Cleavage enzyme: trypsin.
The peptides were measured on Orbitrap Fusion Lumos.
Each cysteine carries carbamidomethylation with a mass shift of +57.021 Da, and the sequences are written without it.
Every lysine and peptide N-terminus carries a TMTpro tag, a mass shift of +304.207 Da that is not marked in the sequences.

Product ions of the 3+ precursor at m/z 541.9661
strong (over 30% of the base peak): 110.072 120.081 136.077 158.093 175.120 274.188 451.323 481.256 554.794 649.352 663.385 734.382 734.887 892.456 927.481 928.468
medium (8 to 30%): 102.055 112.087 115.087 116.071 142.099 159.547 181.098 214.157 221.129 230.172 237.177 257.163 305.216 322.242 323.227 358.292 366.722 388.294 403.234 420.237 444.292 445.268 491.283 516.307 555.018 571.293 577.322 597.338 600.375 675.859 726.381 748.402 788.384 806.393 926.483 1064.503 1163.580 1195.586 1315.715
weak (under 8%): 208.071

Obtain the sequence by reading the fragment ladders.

The precursor m/z of 541.9661 at charge 3+ translates to a neutral mass of 1622.876 Da.

Start at 19.018 (water plus a proton) and follow the y series from the C-terminus:
y1 175.120: +156.102 = R
y2 274.188: +99.068 = V
y3 403.234: +129.046 = E
y4 516.307: +113.073 = L/I
y5 663.385: +147.078 = F
y7 892.456: +229.071 = a gap that fits D + N (order open)
y9 1064.503: +172.047 = a gap that fits D + G (order open)
y10 1163.580: +99.077 = V
Spacing between the final y ion and MH+: 460.30 = R with the terminal +304.21

Putting the steps together: RV[172.047][229.071]FLEVR. This is not a full sequence. L is written for L/I.

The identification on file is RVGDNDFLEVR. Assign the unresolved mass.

172.047 = GD (calculated 172.048)
229.071 = ND (calculated 229.070)
Total: 1622.870 Da calculated, 1622.876 Da from the precursor.

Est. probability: 99%
Identified fragments: [(175.120, "y1"), (274.188, "y2"), (481.256, "b6^2"), (120.081, "imm. F"), (663.385, "y5"), (554.794, "b7^2"), (892.456, "y7"), (158.093, "y1-NH3"), (1064.503, "y9"), (366.722, "b4^2"), (257.163, "y2-NH3"), (102.055, "imm. E"), (305.216, "tag ion"), (1163.580, "y10"), (403.234, "y3"), (112.087, "imm. R-NH3"), (600.375, "b3-NH3"), (675.859, "b9^2"), (516.307, "y4")]